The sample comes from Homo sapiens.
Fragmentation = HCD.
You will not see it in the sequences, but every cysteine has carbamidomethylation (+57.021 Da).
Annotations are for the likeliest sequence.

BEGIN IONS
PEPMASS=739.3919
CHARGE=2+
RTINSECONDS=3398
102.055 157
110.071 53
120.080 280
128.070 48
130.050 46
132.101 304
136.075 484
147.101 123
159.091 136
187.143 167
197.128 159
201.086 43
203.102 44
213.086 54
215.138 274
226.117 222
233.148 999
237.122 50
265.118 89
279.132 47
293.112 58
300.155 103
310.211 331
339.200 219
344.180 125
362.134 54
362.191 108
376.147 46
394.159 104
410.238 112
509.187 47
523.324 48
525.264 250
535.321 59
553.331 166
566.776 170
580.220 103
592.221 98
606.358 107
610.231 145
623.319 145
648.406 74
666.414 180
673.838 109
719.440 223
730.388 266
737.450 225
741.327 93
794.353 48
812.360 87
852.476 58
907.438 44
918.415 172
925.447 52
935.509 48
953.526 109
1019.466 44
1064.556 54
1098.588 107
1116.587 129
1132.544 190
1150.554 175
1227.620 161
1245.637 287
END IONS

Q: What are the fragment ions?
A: 233.15 = y2, 136.08 = Y immonium, 310.21 = b3-H2O, 132.10 = y1, 1245.64 = b11, 215.14 = b2, 730.39 = p-H2O++, 525.26 = PQLAD internal, 737.45 = b7, 719.44 = b7-H2O, 226.12 = PQ internal, 339.20 = LPQ internal, 1132.54 = y10-H2O, 666.41 = b6, 1150.55 = y10, 187.14 = a2, 553.33 = b5, 1227.62 = b11-H2O, 197.13 = b2-H2O, 102.06 = E immonium, 1116.59 = b10, 344.18 = y3-H2O, 410.24 = PQLA internal, 953.53 = b9, 362.19 = y3, 1098.59 = b10-H2O, 394.16 = TYE internal, 300.16 = LAD internal, 741.33 = y6, 265.12 = TY internal, 812.36 = y7, 648.41 = b6-H2O, 535.32 = b5-H2O, 293.11 = YE internal, 852.48 = b8, 925.45 = y8, 237.12 = TY-CO internal, 794.35 = y7-H2O, 935.51 = b9-H2O, 509.19 = DTYE internal, 376.15 = TYE-H2O internal, 907.44 = y8-H2O

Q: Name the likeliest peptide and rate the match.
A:
1. LTLPQLADTYETL (prob. 0.99)

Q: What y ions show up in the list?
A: y1, y2, y3, y6, y7, y8 and y10.

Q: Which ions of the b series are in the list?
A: b2, b5, b6, b7, b8, b9, b10 and b11.

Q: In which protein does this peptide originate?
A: Glutathione hydrolase 1 proenzyme (GGT1, P19440), residues 208 to 220.